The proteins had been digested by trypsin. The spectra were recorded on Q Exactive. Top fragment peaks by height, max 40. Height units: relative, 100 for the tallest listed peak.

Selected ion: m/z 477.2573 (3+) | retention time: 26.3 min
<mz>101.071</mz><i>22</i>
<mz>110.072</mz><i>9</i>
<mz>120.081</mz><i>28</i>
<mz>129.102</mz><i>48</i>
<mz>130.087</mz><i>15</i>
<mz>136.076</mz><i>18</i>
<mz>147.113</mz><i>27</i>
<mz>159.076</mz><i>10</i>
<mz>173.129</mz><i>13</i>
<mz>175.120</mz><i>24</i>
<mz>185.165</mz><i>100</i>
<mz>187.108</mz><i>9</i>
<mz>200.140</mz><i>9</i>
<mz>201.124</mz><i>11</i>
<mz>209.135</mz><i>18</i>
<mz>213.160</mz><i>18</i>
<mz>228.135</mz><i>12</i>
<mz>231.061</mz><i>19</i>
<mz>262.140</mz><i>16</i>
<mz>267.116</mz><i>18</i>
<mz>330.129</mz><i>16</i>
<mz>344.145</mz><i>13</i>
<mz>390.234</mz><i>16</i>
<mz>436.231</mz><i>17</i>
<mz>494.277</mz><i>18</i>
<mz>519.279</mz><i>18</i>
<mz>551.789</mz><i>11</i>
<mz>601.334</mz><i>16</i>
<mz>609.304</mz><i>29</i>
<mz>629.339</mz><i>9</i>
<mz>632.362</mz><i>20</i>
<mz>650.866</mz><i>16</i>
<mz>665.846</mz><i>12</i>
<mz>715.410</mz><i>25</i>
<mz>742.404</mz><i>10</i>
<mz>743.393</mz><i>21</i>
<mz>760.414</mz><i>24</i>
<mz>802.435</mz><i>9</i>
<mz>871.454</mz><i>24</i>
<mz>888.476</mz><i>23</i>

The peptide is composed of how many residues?
The peptide is 12 residues long.

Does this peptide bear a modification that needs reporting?
Negative.

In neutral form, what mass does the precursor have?
1428.750 Da, from (m/z − 1.00728) × 3.

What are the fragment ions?
y1 at 147.113, y2 at 262.140, y3 at 390.234, y4 at 519.279, y5 at 632.362, y6 at 760.414, y7 at 888.476, y8++ at 494.277, y9++ at 551.789, y10++ at 609.304, y11++ at 665.846, b2 at 213.160, y1-H2O at 129.102, y1-NH3 at 130.087, y3-NH3++ at 187.108, y6-H2O at 742.404, y6-NH3 at 743.393, y7-NH3 at 871.454, y7-NH3++ at 436.231, a2 at 185.165, int(VQ-CO) at 200.140, int(VQ) at 228.135, int(DD) at 231.061, int(DDV) at 330.129, int(IDD) at 344.145, immonium Q at 101.071

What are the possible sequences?
VIDDVQQLEKDK, 0.99

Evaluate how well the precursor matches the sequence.
That is an error of +2.8 ppm, since the calculated m/z is 477.2560.

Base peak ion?
The annotation at m/z 185.165 is a2, which stands for the first 2 residues (VI), charge 1+, minus CO.